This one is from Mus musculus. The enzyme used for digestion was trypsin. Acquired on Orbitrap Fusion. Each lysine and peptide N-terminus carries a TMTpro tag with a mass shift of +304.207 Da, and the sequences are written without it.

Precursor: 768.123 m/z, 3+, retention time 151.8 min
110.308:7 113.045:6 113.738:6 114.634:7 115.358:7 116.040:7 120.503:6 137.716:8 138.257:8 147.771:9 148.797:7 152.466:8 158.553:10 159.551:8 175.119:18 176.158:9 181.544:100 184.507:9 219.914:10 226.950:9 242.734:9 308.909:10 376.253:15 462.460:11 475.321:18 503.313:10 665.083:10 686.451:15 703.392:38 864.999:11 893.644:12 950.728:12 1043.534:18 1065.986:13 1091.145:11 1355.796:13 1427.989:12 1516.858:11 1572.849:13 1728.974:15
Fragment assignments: 175.12 = y1 +R | 703.39 = y6 | 1043.53 = y9 +PQD | 1728.97 = y13 | 865.00 = y13(2+) | 376.25 = b1 +A | 475.32 = b2 +V | 686.45 = PGVK internal
Suggested sequence: AVVPGVKPQDWISAAR, 0.90
Modifications: only the fixed ones
Monoisotopic mass: 2301.3454 Da
Bond coverage: 6 of 15
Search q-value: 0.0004
Source protein: Endoplasmic reticulum membrane protein complex subunit 7 (Emc7, Q9EP72)
Precursor neutral mass: 2301.347 Da
Order taken from the database: P4-K7, P8-D10, W11-A15